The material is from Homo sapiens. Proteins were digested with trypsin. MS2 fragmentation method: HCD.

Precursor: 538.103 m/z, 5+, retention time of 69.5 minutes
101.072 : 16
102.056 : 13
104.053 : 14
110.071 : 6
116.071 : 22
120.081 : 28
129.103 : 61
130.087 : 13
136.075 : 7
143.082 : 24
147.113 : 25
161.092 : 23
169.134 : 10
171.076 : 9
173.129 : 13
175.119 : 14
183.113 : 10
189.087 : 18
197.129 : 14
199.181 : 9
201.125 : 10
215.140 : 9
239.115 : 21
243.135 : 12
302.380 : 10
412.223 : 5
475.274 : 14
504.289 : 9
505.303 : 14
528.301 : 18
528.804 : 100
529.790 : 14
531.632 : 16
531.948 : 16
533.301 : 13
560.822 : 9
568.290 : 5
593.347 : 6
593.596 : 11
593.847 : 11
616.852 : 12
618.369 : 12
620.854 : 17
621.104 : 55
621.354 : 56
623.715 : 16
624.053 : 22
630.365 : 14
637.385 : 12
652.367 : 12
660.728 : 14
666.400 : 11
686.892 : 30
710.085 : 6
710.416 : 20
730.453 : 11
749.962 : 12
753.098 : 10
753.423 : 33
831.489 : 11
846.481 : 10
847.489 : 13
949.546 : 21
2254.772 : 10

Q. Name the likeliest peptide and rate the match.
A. STQLEMQLEKPKPVKPVTFSTGIK
Assignment confidence: 99%
Could also be: -

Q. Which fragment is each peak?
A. {"immonium Q": 101.072, "immonium E": 102.056, "immonium M": 104.053, "immonium F": 120.081, "y1-H2O": 129.103, "y1-NH3": 130.087, "y1": 147.113, "a2": 161.092, "b2-H2O": 171.076, "b2": 189.087, "y4-NH3++": 201.125, "b4-H2O": 412.223, "y9++": 475.274, "y5": 505.303, "y17+++": 623.715, "y17+++ isotope": 624.053, "y12++": 637.385, "y6": 652.367, "y18+++": 666.400, "y19+++": 710.085, "y14++": 749.962, "y20+++": 753.098, "y7": 753.423, "y9": 949.546}

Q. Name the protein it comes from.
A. CDK-activating kinase assembly factor MAT1 (MNAT1, P51948), residues 205 to 228.

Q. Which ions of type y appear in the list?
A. y1, y5, y6, y7, y9, y12, y14, y17, y18, y19 and y20.

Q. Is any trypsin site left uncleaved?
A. None were missed.

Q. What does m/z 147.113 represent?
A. Peak at m/z 147.113, assigned y1: the last residue (K), charge 1+.